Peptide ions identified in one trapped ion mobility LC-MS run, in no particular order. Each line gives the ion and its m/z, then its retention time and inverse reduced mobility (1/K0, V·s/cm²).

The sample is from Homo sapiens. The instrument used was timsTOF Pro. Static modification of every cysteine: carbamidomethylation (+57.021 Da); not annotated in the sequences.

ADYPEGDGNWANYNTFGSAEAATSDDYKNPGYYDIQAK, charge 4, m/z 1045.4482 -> 1/K0 1.139, RT 71.9 min
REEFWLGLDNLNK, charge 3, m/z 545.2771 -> 1/K0 0.768, RT 69.7 min
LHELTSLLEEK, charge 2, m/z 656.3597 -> 1/K0 0.980, RT 52.1 min
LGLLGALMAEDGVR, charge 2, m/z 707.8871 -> 1/K0 0.990, RT 87.7 min
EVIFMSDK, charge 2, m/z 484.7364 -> 1/K0 0.815, RT 44.6 min
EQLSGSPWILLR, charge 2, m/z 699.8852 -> 1/K0 0.982, RT 79.2 min
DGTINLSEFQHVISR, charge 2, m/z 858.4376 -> 1/K0 1.123, RT 71.7 min
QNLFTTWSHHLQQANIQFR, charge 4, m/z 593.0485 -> 1/K0 0.898, RT 70.7 min
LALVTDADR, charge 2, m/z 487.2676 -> 1/K0 0.849, RT 39.1 min
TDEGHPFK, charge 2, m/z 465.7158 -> 1/K0 0.783, RT 1.2 min
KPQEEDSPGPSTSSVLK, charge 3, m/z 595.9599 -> 1/K0 0.812, RT 30.0 min
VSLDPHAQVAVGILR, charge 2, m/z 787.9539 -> 1/K0 1.053, RT 61.3 min
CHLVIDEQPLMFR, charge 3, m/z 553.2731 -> 1/K0 0.816, RT 64.6 min
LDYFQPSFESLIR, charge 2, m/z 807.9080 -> 1/K0 1.027, RT 87.4 min
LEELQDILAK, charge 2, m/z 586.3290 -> 1/K0 0.915, RT 64.6 min
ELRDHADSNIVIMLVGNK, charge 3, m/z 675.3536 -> 1/K0 0.872, RT 64.2 min
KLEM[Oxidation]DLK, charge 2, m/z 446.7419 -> 1/K0 0.800, RT 13.5 min
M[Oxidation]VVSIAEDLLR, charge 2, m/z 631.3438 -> 1/K0 0.963, RT 71.5 min
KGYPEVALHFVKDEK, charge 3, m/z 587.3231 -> 1/K0 0.904, RT 41.9 min
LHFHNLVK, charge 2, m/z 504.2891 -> 1/K0 0.855, RT 25.7 min
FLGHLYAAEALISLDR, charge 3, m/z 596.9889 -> 1/K0 0.907, RT 81.4 min
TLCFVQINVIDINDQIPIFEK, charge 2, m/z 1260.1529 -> 1/K0 1.309, RT 104.8 min
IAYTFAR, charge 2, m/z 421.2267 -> 1/K0 0.800, RT 37.9 min
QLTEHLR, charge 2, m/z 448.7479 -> 1/K0 0.804, RT 17.5 min
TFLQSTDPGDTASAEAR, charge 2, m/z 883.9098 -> 1/K0 1.087, RT 44.2 min
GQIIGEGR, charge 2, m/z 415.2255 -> 1/K0 0.784, RT 20.9 min
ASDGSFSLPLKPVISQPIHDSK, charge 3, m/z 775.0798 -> 1/K0 1.035, RT 63.6 min
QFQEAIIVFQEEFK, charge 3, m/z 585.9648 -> 1/K0 0.858, RT 88.8 min
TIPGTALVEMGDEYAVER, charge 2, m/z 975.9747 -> 1/K0 1.149, RT 75.7 min
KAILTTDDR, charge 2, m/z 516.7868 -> 1/K0 0.850, RT 18.2 min
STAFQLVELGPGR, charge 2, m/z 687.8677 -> 1/K0 0.960, RT 67.6 min
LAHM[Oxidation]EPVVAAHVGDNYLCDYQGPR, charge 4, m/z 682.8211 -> 1/K0 0.944, RT 52.9 min
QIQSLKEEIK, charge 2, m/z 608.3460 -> 1/K0 0.945, RT 29.8 min
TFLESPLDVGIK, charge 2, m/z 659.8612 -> 1/K0 0.962, RT 74.8 min
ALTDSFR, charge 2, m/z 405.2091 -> 1/K0 0.755, RT 34.6 min
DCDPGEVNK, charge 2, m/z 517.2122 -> 1/K0 0.827, RT 15.9 min
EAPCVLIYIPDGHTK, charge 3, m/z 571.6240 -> 1/K0 0.884, RT 63.5 min
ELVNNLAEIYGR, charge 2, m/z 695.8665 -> 1/K0 0.995, RT 65.3 min
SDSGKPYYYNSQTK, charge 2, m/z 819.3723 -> 1/K0 1.027, RT 21.2 min
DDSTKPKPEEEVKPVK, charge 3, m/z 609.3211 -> 1/K0 0.870, RT 20.5 min
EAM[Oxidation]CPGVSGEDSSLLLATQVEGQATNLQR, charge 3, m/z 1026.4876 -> 1/K0 1.194, RT 76.4 min
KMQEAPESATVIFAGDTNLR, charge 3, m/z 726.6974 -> 1/K0 1.009, RT 59.2 min
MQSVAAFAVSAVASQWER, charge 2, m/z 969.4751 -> 1/K0 1.195, RT 90.3 min
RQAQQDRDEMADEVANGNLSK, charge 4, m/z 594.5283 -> 1/K0 0.867, RT 31.8 min
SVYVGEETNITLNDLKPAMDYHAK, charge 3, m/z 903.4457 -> 1/K0 1.059, RT 65.9 min
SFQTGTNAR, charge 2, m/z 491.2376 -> 1/K0 0.822, RT 15.0 min
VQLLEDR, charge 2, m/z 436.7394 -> 1/K0 0.794, RT 31.8 min
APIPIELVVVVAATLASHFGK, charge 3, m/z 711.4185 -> 1/K0 1.005, RT 114.6 min
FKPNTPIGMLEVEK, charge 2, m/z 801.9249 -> 1/K0 1.041, RT 57.8 min
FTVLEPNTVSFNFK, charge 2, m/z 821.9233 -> 1/K0 1.055, RT 79.7 min
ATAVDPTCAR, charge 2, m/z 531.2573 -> 1/K0 0.849, RT 22.0 min
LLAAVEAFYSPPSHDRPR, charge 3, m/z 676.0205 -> 1/K0 0.916, RT 56.8 min
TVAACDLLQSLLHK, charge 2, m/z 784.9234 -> 1/K0 1.079, RT 80.1 min
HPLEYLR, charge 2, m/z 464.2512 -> 1/K0 0.827, RT 29.4 min
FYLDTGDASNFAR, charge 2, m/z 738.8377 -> 1/K0 1.007, RT 60.6 min
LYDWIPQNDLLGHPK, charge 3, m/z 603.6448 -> 1/K0 0.855, RT 71.2 min
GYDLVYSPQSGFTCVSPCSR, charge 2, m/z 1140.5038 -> 1/K0 1.222, RT 68.0 min
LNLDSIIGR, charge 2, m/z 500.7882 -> 1/K0 0.848, RT 66.0 min
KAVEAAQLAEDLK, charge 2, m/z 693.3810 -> 1/K0 0.975, RT 42.8 min
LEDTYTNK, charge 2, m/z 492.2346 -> 1/K0 0.828, RT 19.3 min
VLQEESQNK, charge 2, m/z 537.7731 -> 1/K0 0.845, RT 9.6 min